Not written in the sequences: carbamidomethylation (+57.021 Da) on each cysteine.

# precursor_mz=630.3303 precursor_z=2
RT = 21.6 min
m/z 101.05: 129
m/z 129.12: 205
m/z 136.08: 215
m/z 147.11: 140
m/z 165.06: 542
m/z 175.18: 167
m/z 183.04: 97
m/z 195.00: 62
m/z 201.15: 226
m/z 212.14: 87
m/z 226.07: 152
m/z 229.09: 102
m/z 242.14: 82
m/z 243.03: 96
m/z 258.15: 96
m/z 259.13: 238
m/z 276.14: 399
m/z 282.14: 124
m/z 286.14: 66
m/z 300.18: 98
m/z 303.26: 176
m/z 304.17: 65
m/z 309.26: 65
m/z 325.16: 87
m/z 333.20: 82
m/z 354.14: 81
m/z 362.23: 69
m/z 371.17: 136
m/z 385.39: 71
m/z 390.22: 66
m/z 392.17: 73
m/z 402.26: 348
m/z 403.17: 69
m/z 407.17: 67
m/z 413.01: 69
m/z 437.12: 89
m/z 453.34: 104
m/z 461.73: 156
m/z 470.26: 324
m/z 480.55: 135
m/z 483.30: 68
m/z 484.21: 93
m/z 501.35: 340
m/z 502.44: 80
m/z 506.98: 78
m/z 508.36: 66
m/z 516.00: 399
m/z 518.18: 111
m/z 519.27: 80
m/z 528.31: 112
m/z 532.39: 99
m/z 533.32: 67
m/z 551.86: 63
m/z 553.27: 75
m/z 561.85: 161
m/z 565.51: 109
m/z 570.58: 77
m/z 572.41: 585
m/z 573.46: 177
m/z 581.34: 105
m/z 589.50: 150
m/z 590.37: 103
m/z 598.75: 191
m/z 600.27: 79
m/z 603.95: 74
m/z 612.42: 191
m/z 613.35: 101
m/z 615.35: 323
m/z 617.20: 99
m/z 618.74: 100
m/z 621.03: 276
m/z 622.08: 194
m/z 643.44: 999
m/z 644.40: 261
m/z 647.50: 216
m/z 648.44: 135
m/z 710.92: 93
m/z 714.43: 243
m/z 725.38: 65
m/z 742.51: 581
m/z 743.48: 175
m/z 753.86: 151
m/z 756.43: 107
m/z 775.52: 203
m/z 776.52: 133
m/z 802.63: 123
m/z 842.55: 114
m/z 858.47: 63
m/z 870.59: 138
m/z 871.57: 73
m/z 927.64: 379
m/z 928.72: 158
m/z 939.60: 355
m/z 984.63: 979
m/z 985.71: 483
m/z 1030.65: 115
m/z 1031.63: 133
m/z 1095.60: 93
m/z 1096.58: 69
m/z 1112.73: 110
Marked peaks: 175.18: y1 +R, 303.26: y2 +Q, 402.26: y3 +V, 501.35: y4 +V, 572.41: y5 +A, 643.44: y6 +A, 742.51: y7 +V, 870.59: y8 +Q, 927.64: y9 +G, 984.63: y10 +G, 1112.73: y11 +Q, 276.14: b2 +M(ox)Q, 333.20: b3 +G, 390.22: b4 +G, 518.18: b5 +Q, 858.47: b9, 286.14: y2-17, 385.39: y3-17, 483.30: y4-18, 725.38: y7-17, 1095.60: y11-17, 258.15: b2-18, 259.13: b2-17, 600.27: b6-17, 939.60: b10-18, 362.23: a4, 403.17: y3 13C, 502.44: y4 13C, 573.46: y5 13C, 644.40: y6 13C, 743.48: y7 13C, 871.57: y8 13C, 928.72: y9 13C, 985.71: y10 13C, 1096.58: y11-17 13C
Best candidate: M(ox)QGGQVAAVVQR (confident)
Chemical formula: C51H90N18O17S | Error: +0.7 ppm | Matched intensity: 48% | Cleavages seen: 11 of 11 | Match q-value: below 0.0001 | Taxon: Toxoplasma gondii | Precursor neutral mass: 1258.646 Da | Stretches of unproven order: none

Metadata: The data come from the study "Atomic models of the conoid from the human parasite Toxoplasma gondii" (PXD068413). The sample was taken from Toxoplasma gondii. The sample was digested using trypsin. What were the spectra measured on? Orbitrap Eclipse. Fragments were measured at unit resolution, so match them within 0.5 m/z.